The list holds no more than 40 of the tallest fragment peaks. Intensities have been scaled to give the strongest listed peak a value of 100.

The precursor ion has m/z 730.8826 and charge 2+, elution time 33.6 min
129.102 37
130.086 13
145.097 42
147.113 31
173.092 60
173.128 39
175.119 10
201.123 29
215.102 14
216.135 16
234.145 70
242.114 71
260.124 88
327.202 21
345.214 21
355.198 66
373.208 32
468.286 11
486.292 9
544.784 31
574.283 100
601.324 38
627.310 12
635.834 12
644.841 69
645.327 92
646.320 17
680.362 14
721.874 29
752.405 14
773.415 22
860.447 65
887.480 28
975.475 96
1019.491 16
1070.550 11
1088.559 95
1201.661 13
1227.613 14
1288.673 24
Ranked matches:
#1 TASILDSKAPNESK, 99%
Modifications: none
Elemental formula: C61H105N17O24
Monoisotopic mass: 1459.7518 Da
Explained intensity: 87%
Cleavages seen: 10 of 13
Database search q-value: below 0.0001
Protein match: Uncharacterized protein (EHO51_06945, A0A3G8M5W6)
Protein positions: 104-117
Observed mass: 1459.751 Da
Stretches of unproven order: K8-A9, P10-E12
Assignments:
mz,ion
129.10,y1-H2O+
130.09,y1-NH3+
145.10,a2+
147.11,y1+
173.09,b2+
173.13,SI-CO internal
201.12,SI internal
216.14,y2-H2O+
234.15,y2+
242.11,b3-H2O+
260.12,b3+
345.21,a4+
355.20,b4-H2O+
373.21,b4+
468.29,b5-H2O+
486.29,b5+
544.78,y10++
574.28,y5+
601.32,b6+
627.31,y6-H2O+
635.83,y12-H2O++
644.84,y12++
680.36,y13++
721.87,parent-H2O++
773.42,y7+
860.45,y8+
887.48,b9+
975.48,y9+
1070.55,y10-H2O+
1088.56,y10+
1227.61,b12+
1288.67,y12+

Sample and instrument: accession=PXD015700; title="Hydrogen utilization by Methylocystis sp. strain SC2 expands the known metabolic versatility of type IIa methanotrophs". Organism of origin: Methylocystis hydrogenophila. The study tests whether the type IIa methanotroph Methylocystis sp. strain SC2 can use hydrogen together with methane to raise biomass and protein yield. Cultures were grown at different CH4/O2 ratios with or without added H2, and their proteomes were compared by label-free proteomics. Sample details: strain: SC2; material: cells. The enzyme used for digestion was trypsin. Run on Q Exactive.